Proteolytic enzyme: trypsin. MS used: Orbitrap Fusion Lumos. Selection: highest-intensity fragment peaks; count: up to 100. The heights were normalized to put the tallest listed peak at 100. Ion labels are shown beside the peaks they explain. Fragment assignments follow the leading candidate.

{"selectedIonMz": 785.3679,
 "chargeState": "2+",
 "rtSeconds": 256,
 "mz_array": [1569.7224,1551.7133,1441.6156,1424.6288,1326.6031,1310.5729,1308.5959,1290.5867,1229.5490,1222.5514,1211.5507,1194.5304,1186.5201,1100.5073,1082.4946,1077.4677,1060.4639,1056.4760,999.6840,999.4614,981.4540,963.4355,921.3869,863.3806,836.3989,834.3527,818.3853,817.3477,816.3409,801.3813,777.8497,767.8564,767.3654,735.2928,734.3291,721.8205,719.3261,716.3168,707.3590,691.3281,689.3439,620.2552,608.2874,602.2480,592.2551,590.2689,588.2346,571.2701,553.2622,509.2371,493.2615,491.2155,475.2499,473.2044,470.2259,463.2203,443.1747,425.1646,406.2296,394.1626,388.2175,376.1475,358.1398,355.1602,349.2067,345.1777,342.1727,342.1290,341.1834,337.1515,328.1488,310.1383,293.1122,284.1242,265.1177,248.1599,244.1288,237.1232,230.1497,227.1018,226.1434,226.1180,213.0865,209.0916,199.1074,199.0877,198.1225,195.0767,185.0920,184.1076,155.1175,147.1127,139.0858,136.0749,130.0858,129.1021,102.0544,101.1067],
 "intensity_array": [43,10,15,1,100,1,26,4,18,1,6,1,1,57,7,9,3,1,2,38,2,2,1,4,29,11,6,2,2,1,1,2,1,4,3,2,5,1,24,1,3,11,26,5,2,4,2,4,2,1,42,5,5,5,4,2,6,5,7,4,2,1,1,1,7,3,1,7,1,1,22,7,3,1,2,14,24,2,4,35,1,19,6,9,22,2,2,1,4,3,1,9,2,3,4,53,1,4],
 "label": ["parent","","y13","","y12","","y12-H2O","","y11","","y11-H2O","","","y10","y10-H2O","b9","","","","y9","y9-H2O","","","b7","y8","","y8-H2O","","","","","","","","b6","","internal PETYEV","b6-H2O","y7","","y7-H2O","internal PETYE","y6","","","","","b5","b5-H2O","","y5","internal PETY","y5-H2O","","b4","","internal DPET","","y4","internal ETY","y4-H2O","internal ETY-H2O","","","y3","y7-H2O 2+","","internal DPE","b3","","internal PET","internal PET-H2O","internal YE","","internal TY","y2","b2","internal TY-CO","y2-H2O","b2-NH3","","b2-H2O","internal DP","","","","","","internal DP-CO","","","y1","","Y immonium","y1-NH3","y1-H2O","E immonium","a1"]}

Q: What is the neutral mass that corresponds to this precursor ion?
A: From (m/z − 1.00728) × 2 we get 1568.721 Da.

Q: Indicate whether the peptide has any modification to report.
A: No, none.

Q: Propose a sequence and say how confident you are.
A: KDPETYEVDSGTTK
Certainty: 99%

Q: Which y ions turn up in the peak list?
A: y1, y2, y3, y4, y5, y6, y7, y8, y9, y10, y11, y12 and y13.